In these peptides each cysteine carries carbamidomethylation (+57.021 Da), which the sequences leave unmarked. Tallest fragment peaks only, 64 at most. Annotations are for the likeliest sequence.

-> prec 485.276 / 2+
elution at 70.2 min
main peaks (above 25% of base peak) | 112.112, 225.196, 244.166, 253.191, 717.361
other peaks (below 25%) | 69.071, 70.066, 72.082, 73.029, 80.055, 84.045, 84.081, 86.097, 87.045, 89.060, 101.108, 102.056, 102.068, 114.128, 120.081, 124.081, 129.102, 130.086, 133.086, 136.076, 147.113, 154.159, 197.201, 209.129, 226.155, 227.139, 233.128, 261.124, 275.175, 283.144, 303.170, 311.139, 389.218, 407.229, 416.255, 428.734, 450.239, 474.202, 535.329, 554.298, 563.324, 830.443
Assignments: 147.113 y(1), 244.166 y(2), 407.229 y(3), 554.298 y(4), 717.361 y(5), 830.443 y(6), 253.191 b(2), 416.255 b(3), 563.324 b(4), 129.102 y(1)-18, 130.086 y(1)-17, 226.155 y(2)-18, 227.139 y(2)-17, 389.218 y(3)-18, 112.112 a(1), 225.196 a(2), 535.329 a(4), 233.128 internal YP-28, 261.124 internal YP, 283.144 internal YF-28, 311.139 internal YF, 474.202 internal YFY, 70.066 imm P, 84.081 imm K-17, 86.097 imm L/I, 101.108 imm K, 120.081 imm F, 136.076 imm Y
Proposed peptide: (+26)-IIYFYPK
Conf.: probable, 90%
Modified residues: an acetaldehyde adduct on the N-terminus | Matched intensity: 91% | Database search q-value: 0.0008 | Source protein: Alkyl hydroperoxide reductase C (H16_A1460, Q0KBM6) | Location: 45-51

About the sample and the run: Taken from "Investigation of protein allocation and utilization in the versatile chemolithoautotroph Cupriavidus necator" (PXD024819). The sample is from Cupriavidus necator H16. Sample details: strain: H16 (DSM 428); genome: GCA_000009285.2; material: whole cells; setting: chemostat steady state; medium: minimal medium, ammonium limitation (fructose carbon source); dilution rate: 0.25 per hour. The proteins were cleaved with trypsin. Acquisition details: instrument Q Exactive HF, fragmentation HCD.